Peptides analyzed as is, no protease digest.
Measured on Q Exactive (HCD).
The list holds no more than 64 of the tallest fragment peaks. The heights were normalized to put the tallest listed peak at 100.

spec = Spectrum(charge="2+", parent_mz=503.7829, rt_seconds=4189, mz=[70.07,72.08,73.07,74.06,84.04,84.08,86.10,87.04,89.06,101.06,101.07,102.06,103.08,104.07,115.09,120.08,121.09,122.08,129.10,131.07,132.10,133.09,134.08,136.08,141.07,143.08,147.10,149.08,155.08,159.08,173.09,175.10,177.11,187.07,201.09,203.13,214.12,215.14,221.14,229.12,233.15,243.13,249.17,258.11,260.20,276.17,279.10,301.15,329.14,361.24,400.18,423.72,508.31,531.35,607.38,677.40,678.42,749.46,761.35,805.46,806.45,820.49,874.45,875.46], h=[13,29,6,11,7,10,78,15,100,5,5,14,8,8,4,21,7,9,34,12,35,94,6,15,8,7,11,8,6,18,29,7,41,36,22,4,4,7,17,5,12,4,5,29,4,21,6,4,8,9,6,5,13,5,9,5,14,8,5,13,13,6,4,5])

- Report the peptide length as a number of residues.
  Residues: 10.

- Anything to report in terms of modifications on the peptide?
  None.

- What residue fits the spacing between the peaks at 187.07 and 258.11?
  The distance between the peaks is 71.04, which fits the residue mass of alanine (A), 71.04.

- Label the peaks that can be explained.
  * 132.10 = y1 +L
* 233.15 = y2 +T
* 361.24 = y3 +K
* 508.31 = y4 +F
* 607.38 = y5 +V
* 678.42 = y6 +A
* 749.46 = y7 +A
* 820.49 = y8 +A
* 187.07 = b2 +GE
* 258.11 = b3 +A
* 329.14 = b4 +A
* 400.18 = b5 +A
* 875.46 = b9
* 215.14 = y2-H2O
* 159.08 = a2
* 301.15 = a4
* 214.12 = internal AAA
* 72.08 = immonium V
* 74.06 = immonium T
* 84.04 = immonium E-H2O
* 84.08 = immonium K-NH3
* 86.10 = immonium L/I
* 102.06 = immonium E
* 120.08 = immonium F

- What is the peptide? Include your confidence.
  1. GEAAAVFKTL [very high]

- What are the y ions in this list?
  y1, y2, y3, y4, y5, y6, y7 and y8.